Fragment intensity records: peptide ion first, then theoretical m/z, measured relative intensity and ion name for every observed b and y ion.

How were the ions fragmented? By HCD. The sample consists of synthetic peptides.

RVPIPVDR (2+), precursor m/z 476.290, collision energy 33
175.119	999	y1
256.177	75	b2
282.187	16	b5++
290.146	21	y2
348.706	19	y6++
466.314	229	b4
486.267	142	y4
599.351	16	y5
662.435	58	b6
696.404	407	y6
777.462	376	b7
795.472	177	y7

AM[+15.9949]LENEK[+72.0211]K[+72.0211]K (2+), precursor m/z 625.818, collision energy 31
147.113	187	y1
219.080	999	b2
332.164	201	b3
347.229	289	y2
395.719	4	y5++
460.240	12	y6++
461.206	49	b4
516.782	42	y7++
547.345	233	y3
552.766	1	b8++
575.249	14	b5
590.300	76	y8++
676.388	137	y4
704.292	26	b6
790.430	496	y5
904.408	12	b7
919.473	480	y6
1032.557	824	y7
1104.524	7	b8
1179.593	4	y8

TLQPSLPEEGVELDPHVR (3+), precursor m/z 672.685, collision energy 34
175.119	129	y1
206.127	13	y3++
215.139	196	b2
254.653	87	y4++
274.187	22	y2
343.198	74	b3
368.709	11	y6++
411.246	19	y3
508.299	999	y4
623.326	91	y5
640.318	13	y11++
640.366	15	b6
688.844	178	y12++
736.410	99	y6
737.419	49	b7
745.386	31	y13++
837.428	42	y15++
865.453	220	y7
866.462	92	b8
964.521	38	y8
1021.543	163	y9
1052.526	13	b10
1150.585	107	y10
1151.594	75	b11
1279.628	39	y11
1280.637	27	b12
1376.680	299	y12
1576.797	13	y14

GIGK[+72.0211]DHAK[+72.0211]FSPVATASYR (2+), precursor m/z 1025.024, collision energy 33
171.113	109	b2
175.119	506	y1
597.299	104	y5
668.336	155	y6
680.336	336	b6
751.373	402	b7
753.889	115	y13++
864.457	528	y8
951.489	999	y9
1098.558	670	y10
1185.590	161	b10
1298.674	333	y11
1369.711	419	y12